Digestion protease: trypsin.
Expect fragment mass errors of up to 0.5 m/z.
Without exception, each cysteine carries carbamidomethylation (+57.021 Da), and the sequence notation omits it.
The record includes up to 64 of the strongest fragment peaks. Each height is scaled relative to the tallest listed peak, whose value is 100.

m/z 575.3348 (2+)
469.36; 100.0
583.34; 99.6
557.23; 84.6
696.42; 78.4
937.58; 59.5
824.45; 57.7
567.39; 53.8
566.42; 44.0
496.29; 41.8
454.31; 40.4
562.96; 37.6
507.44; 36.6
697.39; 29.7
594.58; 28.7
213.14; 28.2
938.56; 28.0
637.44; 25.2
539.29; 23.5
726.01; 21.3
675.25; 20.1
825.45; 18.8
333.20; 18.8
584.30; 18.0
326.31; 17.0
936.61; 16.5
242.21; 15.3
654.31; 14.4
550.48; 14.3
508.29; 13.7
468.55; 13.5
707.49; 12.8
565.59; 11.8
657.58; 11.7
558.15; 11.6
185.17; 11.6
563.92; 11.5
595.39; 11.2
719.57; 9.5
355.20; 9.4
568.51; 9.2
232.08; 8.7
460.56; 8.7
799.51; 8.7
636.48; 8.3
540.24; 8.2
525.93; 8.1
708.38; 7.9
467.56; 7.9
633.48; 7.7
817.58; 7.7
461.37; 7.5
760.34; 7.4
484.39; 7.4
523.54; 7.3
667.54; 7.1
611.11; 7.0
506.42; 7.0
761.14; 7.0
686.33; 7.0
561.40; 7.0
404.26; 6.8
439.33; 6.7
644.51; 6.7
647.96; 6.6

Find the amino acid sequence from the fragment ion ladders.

Precursor m/z = 575.3348, charge = 2+, neutral mass = 1148.655 Da.

y ladder (C-terminus first), start = water + proton (19.018):
y2 232.08: +213.06 = a gap that fits G + R, or N + V (order open)
y3 333.20: +101.12 = T
y4 496.29: +163.09 = Y
y5 583.34: +87.05 = S
y6 696.42: +113.08 = L/I
y7 824.45: +128.03 = K/Q
y8 937.58: +113.13 = L/I
MH+ - last y ion: 212.08 = a gap that fits D + P, or L/I + V (order open)

b ladder, read from the N-terminal end, beginning with a proton (1.007):
b2 213.14: +212.13 = a gap that fits D + P, or L/I + V (order open)
b3 326.31: +113.17 = L/I
b4 454.31: +128.00 = K/Q
b5 567.39: +113.08 = L/I
b6 654.31: +86.92 = S
b7 817.58: +163.27 = Y
The whole peptide (MH+ - H2O) lies 314.07 above the last b ion, matching a gap that fits K/Q + W (order open)

Together the steps give [gap 212.13]L(K/Q)LSYT[gap 213.06], with each open stretch written as its mass. L = Leu or Ile.

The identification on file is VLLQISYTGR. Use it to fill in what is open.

VL accounts for the 212.13 gap (calc. 212.152).
GR accounts for the 213.06 gap (calc. 213.123).
The whole peptide comes to 1148.655 Da, against 1148.655 measured.

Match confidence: 99%
Fragment matches: y2 (232.08); y3 (333.20); y4 (496.29); y5 (583.34); y6 (696.42); y7 (824.45); y8 (937.58); y8^2+ (469.36); y9^2+ (525.93); b2 (213.14); b3 (326.31); b4 (454.31); b5 (567.39); b6 (654.31); b7 (817.58); b5-17 (550.48); b6-18 (636.48); b6-17 (637.44); b7-18 (799.51); a2 (185.17); parent-18^2+ (566.42); b5 isotope (568.51); y5 isotope (584.30); y6 isotope (697.39); y7 isotope (825.45); y8 isotope (938.56)